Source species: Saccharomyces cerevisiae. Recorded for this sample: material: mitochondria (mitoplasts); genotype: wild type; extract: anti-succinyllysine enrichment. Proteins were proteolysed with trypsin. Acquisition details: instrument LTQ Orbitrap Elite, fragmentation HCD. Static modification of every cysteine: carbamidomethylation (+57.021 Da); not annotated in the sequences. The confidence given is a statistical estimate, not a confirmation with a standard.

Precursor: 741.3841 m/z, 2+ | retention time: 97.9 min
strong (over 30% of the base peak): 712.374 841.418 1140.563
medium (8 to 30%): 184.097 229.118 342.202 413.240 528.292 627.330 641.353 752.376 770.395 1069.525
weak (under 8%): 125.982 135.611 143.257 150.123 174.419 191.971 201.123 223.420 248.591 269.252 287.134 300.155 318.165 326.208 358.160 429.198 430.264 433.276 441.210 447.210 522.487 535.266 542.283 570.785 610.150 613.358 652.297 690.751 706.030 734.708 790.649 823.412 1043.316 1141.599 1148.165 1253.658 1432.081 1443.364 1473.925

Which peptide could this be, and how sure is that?
DLLAK(succ)EPSPANAR
Reliability: 0.90
Competing matches: none close

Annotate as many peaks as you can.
[(201.123, "a_2"), (229.118, "b_2"), (300.155, "int AK(succ)"), (342.202, "b_3"), (358.160, "int K(succ)E"), (413.240, "b_4"), (429.198, "int AK(succ)E"), (528.292, "y_5"), (535.266, "y_9++"), (542.283, "int LAK(succ)E"), (570.785, "y_10++"), (613.358, "a_5"), (627.330, "y_11++"), (641.353, "b_5"), (712.374, "y_7"), (752.376, "b_6-H2O"), (770.395, "b_6"), (823.412, "y_8-H2O"), (841.418, "y_8"), (1069.525, "y_9"), (1140.563, "y_10"), (1253.658, "y_11")]

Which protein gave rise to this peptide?
Superoxide dismutase [Mn], mitochondrial (SOD2, P00447), residues 76 to 88.

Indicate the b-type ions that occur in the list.
b2, b3, b4, b5 and b6.

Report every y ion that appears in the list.
y5, y7, y8, y9, y10 and y11.

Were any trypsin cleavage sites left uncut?
Missed cleavages: none.